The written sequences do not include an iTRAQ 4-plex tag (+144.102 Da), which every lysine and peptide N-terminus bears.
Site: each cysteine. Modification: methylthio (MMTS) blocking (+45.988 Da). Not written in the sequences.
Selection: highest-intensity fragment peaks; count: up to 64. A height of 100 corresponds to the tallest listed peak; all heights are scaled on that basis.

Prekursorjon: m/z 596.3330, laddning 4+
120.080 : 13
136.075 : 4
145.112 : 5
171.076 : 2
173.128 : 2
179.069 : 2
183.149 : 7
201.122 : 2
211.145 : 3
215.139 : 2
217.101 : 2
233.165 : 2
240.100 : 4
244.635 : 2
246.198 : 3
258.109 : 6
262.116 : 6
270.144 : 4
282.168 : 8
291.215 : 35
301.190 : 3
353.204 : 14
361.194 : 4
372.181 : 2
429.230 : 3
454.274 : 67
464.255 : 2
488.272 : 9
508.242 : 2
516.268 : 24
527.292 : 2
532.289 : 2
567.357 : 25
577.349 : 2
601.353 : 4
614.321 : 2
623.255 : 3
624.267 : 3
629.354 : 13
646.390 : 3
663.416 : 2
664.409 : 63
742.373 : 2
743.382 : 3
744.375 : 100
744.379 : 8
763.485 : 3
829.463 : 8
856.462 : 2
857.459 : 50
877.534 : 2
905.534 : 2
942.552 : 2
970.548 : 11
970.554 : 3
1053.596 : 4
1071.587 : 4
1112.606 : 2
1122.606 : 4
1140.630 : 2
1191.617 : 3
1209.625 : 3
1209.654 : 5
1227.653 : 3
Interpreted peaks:
y1	291.215
y2	454.274
y3	567.357
y4	664.409
y5	763.485
y6	877.534
b1	282.168
b2	353.204
b3	516.268
b4	629.354
b5	744.379
b6	857.459
b6 2+	429.230
b7	970.548
b8	1071.587
b8-H2O	1053.596
b8-H2O 2+	527.292
b9-H2O	1140.630
b10-H2O	1227.653
b10-H2O 2+	614.321
a3	488.272
a4	601.353
a6	829.463
a7	942.552
internal SL-CO	173.128
internal PL-CO	183.149
internal SL	201.122
internal PL	211.145
internal LT	215.139
internal FN	262.116
imm(F)	120.080
imm(Y)	136.075
Interpretation: HAYLDLLTSSLFNVPLYK
Match probability: 0.99
Mods: only the fixed ones | Molecular formula: C108[13C]6H176N24[15N]2O29 | Error: -8.8 ppm | Bond coverage: 14 of 17 | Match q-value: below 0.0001 | Protein match: NAD(P)-dependent oxidoreductase (DN052_07925, A0A2W1KPB3) | Protein positions: 199-216 | Species: Acidithiobacillus ferrooxidans | Precursor neutral mass: 2381.303 Da | Order not shown by the fragments: S9-F12

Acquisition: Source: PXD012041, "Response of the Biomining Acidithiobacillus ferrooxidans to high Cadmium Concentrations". This one is from Acidithiobacillus ferrooxidans ATCC 53993. Proteolysis: trypsin. Instrument for these spectra: TripleTOF 5600.